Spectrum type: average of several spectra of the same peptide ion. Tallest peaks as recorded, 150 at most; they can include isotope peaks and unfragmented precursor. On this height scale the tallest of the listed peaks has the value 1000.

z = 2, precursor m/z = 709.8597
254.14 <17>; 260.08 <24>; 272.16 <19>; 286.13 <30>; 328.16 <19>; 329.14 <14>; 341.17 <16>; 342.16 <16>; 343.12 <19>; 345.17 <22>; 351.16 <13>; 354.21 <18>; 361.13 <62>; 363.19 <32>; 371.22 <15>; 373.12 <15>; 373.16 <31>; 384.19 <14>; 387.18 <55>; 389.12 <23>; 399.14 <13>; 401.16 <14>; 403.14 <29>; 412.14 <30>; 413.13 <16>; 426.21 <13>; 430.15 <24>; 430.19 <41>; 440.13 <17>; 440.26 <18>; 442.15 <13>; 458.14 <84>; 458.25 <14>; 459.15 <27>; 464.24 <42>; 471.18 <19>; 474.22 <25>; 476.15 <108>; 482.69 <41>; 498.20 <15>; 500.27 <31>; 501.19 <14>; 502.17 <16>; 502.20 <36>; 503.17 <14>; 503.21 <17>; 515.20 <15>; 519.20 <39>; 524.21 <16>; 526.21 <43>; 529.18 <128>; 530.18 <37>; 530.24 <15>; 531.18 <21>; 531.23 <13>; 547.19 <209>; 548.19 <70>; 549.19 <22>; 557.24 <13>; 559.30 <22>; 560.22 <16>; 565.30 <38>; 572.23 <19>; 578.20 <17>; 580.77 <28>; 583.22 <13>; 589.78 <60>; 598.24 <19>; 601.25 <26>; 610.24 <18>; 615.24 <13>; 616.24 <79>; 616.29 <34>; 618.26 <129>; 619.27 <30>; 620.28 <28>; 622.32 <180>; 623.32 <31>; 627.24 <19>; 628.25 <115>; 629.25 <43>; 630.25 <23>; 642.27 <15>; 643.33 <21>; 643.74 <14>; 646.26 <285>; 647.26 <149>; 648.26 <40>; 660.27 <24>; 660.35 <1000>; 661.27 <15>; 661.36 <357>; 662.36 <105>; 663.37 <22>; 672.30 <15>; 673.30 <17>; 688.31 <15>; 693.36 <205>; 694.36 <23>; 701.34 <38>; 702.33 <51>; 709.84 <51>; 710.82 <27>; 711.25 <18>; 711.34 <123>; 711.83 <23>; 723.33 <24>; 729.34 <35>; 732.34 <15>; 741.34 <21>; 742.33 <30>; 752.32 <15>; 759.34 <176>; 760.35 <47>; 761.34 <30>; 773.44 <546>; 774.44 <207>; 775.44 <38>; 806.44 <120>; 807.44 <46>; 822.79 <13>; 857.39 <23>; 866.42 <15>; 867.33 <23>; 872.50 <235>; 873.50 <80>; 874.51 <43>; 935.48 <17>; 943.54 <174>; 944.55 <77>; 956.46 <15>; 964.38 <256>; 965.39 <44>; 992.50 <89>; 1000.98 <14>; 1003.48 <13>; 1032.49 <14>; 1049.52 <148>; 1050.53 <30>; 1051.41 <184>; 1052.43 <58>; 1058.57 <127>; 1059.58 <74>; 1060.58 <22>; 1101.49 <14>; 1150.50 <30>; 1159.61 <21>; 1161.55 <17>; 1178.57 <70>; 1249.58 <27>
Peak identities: 260.08 -> b3 | 286.13 -> int(DAV) | 343.12 -> b4-H2O | 361.13 -> b4 | 363.19 -> y3 | 387.18 -> int(TDAV) | 389.12 -> int(GDTD) | 403.14 -> int(DTDA) | 458.14 -> b5-H2O | 459.15 -> b5-H2O M+1 | 464.24 -> y4 | 476.15 -> b5 | 519.20 -> a6 | 529.18 -> b6-H2O | 530.18 -> b6-H2O M+1 | 531.18 -> b6-H2O M+2 | 547.19 -> b6 | 548.19 -> b6 M+1 | 549.19 -> b6 M+2 | 618.26 -> a7 | 619.27 -> a7 M+1 | 628.25 -> b7-H2O | 629.25 -> b7-H2O M+1 | 630.25 -> b7-H2O M+2 | 643.33 -> y6-NH3 | 646.26 -> b7 | 647.26 -> b7 M+1 | 648.26 -> b7 M+2 | 660.35 -> y6 | 661.36 -> y6 M+1 | 662.36 -> y6 M+2 | 663.37 -> y6 M+3 | 701.34 -> parent-NH3++ | 709.84 -> parent++ | 759.34 -> b8 | 760.35 -> b8 M+1 | 761.34 -> b8 M+2 | 773.44 -> y7 | 774.44 -> y7 M+1 | 775.44 -> y7 M+2 | 872.50 -> y8 | 873.50 -> y8 M+1 | 874.51 -> y8 M+2 | 943.54 -> y9 | 944.55 -> y9 M+1 | 1058.57 -> y10 | 1059.58 -> y10 M+1 | 1060.58 -> y10 M+2 | 1159.61 -> y11
Proposed sequence: SGDTDAVIPVTSTR (0.99)
Modifications: none
Chemical formula: C58H99N17O24
Theoretical neutral mass: 1417.7049 Da
Explained intensity: 61%
Bonds covered: 8 of 13
Order not shown by the fragments: S1-D3, P9-V10, S12-R14

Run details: The sample is from Zea mays. Fragmentation method: CID.